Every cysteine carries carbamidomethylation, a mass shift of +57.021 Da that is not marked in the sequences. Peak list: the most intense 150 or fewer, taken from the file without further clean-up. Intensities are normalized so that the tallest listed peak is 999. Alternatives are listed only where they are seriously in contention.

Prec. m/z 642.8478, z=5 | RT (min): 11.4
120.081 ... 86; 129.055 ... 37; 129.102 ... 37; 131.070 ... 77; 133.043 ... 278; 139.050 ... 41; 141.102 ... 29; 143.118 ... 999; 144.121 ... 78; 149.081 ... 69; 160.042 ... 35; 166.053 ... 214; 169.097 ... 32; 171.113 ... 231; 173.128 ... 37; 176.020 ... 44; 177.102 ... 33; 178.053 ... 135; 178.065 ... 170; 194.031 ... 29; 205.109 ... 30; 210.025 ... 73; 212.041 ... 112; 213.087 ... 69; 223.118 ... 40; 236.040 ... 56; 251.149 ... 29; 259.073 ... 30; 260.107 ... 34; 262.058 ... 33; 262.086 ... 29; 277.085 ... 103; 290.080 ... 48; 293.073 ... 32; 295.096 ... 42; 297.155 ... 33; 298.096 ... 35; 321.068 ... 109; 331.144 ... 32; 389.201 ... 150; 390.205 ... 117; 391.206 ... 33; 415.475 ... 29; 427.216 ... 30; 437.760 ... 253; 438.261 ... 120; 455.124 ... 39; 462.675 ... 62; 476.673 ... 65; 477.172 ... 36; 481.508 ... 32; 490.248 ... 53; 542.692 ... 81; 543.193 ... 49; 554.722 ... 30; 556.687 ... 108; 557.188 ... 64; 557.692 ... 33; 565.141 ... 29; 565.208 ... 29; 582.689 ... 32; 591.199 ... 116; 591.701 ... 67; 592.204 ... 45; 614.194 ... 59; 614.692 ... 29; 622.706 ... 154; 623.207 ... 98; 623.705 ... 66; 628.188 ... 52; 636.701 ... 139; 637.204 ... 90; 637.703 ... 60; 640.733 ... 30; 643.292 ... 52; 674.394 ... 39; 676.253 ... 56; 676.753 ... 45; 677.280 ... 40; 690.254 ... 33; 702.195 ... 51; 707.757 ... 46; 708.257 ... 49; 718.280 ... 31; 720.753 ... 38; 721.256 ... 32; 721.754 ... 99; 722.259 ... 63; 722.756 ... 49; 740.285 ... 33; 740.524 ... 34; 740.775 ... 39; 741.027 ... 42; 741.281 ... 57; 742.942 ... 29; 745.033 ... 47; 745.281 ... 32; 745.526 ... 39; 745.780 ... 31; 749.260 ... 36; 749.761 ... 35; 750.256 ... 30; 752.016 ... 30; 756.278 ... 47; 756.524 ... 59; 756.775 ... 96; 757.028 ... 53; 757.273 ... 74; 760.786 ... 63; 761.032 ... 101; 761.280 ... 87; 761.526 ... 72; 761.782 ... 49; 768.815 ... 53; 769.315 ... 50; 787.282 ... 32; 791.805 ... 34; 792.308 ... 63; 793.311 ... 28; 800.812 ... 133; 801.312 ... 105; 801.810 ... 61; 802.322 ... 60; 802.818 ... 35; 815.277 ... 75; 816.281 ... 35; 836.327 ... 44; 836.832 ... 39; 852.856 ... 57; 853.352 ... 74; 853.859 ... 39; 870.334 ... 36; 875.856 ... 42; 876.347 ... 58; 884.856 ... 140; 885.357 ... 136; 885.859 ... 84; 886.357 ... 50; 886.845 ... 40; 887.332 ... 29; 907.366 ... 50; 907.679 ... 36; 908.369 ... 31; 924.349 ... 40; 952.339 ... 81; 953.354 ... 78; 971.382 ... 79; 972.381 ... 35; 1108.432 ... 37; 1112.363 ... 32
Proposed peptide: AVCCEDHIHCCPAGFQCHTEKGTCEM[Oxidation]
Confidence: 99%
Not ruled out: none close
Modified residues: oxidation on M26 | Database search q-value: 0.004 | Stretches of unproven order: A1-V2, E5-C11, G14-C17, K21-T23
Peak annotations: 120.081 = imm(F), 133.043 = imm(C(cam)), 143.118 = a2, 144.121 = a2 isotope, 166.053 = y1, 171.113 = b2, 277.085 = y2-H2O, 295.096 = y2, 331.144 = b3, 455.124 = y3, 481.508 = b11+++, 554.722 = y9++, 565.141 = int(CCED), 690.254 = y11-NH3++, 721.754 = b11++, 722.259 = b11++ isotope, 722.756 = b11++ 2nd isotope, 741.281 = y6, 761.280 = b12-H2O++, 761.782 = b12-H2O++ isotope, 768.815 = y13-CH4SO++, 769.315 = y13-CH4SO++ isotope, 791.805 = y13-H2O++, 792.308 = y13-NH3++, 800.812 = y13++, 801.312 = y13++ isotope, 801.810 = y13++ 2nd isotope, 836.327 = y14++, 836.832 = y14++ isotope, 852.856 = y15-CH4SO++, 853.352 = y15-CH4SO++ isotope, 853.859 = y15-CH4SO++ 2nd isotope, 870.334 = y7, 875.856 = y15-H2O++, 876.347 = y15-NH3++, 884.856 = y15++, 885.357 = y15++ isotope, 885.859 = y15++ 2nd isotope, 886.357 = y15++ 3rd isotope, 907.366 = y22+++, 971.382 = y8, 972.381 = y8 isotope, 1108.432 = y9

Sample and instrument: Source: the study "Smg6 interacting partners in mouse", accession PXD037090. The origin of the sample is Mus musculus. The sample: material: testis lysate; treatment: immunoprecipitation with anti-SMG6. Digestion: trypsin. Note that the data were acquired on LTQ Orbitrap Elite with HCD fragmentation.